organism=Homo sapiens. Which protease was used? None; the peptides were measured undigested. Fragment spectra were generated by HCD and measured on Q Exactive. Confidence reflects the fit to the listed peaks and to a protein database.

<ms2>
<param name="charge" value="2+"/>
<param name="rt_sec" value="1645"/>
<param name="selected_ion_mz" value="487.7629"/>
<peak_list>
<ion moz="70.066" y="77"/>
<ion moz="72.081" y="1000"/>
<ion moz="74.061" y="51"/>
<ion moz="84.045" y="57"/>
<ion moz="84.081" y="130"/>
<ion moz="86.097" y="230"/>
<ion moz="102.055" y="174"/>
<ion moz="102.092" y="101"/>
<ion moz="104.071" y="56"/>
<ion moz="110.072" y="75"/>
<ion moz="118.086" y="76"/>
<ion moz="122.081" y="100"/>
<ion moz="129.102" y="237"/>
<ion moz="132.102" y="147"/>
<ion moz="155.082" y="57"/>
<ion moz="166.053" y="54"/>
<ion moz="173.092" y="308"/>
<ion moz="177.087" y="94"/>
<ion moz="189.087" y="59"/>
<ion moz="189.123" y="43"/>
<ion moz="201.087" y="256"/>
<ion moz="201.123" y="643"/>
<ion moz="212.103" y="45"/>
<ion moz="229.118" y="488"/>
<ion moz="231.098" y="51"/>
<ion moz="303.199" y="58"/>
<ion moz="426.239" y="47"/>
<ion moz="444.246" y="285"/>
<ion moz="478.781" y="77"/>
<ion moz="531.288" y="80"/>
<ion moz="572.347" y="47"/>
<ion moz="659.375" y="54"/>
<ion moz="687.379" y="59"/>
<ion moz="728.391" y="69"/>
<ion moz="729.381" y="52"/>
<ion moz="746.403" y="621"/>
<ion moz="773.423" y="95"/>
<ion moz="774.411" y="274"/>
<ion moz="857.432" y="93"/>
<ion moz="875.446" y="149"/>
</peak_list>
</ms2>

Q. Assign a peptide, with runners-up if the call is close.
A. VESSKPNTL
P(correct): 0.99
Other possibilities: none

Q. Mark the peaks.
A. 132.102 -> y1; 444.246 -> y4; 572.347 -> y5; 659.375 -> y6; 746.403 -> y7; 875.446 -> y8; 229.118 -> b2; 426.239 -> y4-H2O; 728.391 -> y7-H2O; 729.381 -> y7-NH3; 857.432 -> y8-H2O; 201.123 -> a2; 212.103 -> int PN; 70.066 -> imm. P; 72.081 -> imm. V; 74.061 -> imm. T; 84.045 -> imm. E-H2O; 84.081 -> imm. K-NH3; 86.097 -> imm. L/I; 102.055 -> imm. E

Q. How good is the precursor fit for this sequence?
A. m/z (calc) = 487.7613; error = +3.3 ppm.

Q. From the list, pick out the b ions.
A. b2.

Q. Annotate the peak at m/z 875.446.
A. Peak m/z 875.446 -> y8: the last 8 residues (ESSKPNTL), charge 1+.